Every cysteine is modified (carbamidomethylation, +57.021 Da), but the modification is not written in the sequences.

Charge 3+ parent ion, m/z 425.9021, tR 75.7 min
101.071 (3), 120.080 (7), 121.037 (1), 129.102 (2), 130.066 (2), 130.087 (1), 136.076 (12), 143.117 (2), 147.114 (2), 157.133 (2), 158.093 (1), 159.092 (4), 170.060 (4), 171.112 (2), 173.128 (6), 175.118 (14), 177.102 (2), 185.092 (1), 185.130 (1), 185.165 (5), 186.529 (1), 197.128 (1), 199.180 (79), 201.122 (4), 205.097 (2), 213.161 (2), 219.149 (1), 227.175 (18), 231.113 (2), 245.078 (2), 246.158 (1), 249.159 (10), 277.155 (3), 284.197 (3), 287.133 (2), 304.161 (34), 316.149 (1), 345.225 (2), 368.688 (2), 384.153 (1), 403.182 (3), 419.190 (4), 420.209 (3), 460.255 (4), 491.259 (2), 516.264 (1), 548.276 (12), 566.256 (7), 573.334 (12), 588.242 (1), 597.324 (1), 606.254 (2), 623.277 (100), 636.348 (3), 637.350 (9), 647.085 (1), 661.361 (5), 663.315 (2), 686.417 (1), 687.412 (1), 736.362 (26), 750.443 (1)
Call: TVSDIVLGASSAR [tentative]; else TVSDLVLGASSAR [tentative]
Leucine and isoleucine cannot be told apart here.
Neutral mass: 1274.684 Da
Matched peaks, taking the likeliest candidate: y1+ (175.118) | y2+ (246.158) | y5+ (491.259) | y6+ (548.276) | y7+ (661.361) | b2+ (201.122) | b4+ (403.182) | b5+ (516.264) | y1-NH3+ (158.093) | b6-H2O+ (597.324) | a2+ (173.128)
Further peaks fit a co-eluting peptide: LLGFDER (2+, m/z 425.23): b2+ (227.175) | b3+ (284.197) | y2+ (304.161) | y3+ (419.190) | y4+ (566.256) | y5+ (623.277) | y6+ (736.362)

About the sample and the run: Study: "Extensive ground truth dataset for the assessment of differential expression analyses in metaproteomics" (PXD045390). Proteolysis was carried out with trypsin. Setup: Orbitrap Exploris 480, HCD.